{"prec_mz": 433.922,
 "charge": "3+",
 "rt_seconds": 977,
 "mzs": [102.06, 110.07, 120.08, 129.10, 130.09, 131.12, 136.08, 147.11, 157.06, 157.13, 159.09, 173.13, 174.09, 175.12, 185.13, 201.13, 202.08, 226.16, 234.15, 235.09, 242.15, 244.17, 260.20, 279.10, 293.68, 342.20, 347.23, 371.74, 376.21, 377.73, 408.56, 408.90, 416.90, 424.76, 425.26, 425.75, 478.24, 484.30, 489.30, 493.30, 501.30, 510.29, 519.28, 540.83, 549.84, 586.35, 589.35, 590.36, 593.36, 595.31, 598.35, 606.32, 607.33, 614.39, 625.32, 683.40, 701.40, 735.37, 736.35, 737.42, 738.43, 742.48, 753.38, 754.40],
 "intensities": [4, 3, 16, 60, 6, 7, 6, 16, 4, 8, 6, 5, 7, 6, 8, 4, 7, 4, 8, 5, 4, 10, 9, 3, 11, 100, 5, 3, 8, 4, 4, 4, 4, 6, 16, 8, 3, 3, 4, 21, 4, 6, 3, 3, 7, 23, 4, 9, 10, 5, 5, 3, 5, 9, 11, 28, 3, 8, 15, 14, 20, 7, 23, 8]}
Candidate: NSLGWKLEKPK [0.99]
Modifications: none
Molecular formula: C60H98N16O16
Theoretical neutral mass: 1298.7347 Da
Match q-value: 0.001
Protein: LL-diaminopimelate aminotransferase (dapL, A0A1M6BR64)
Residues: 311-321
Neutral mass: 1298.744 Da
Specificity: one end was not made by the enzyme
Order not fixed by the main ion series: G4-W5, E8-K9
Peak annotations: 102.06 imm(E), 129.10 y1-H2O, 130.09 y1-NH3, 147.11 y1, 159.09 imm(W), 174.09 a2, 202.08 b2, 226.16 y2-H2O, 242.15 y4-H2O 2+, 244.17 y2, 371.74 y6 2+, 484.30 y8-H2O 2+, 493.30 y8 2+, 501.30 y4, 540.83 y9-H2O 2+, 549.84 y9 2+, 593.36 y10 2+, 614.39 y5, 742.48 y6

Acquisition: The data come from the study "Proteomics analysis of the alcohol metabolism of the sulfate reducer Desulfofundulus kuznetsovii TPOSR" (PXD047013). The sample is from Desulfofundulus sp. TPOSR. Sample details: strain: TPOSR (DSM 110707); genome: GCF_011393055.1; material: cells; treatment: methanol (20 mM) as electron donor; time: mid-exponential phase. Digestion enzyme: trypsin. Fragmentation: HCD; instrument: Orbitrap Exploris 480.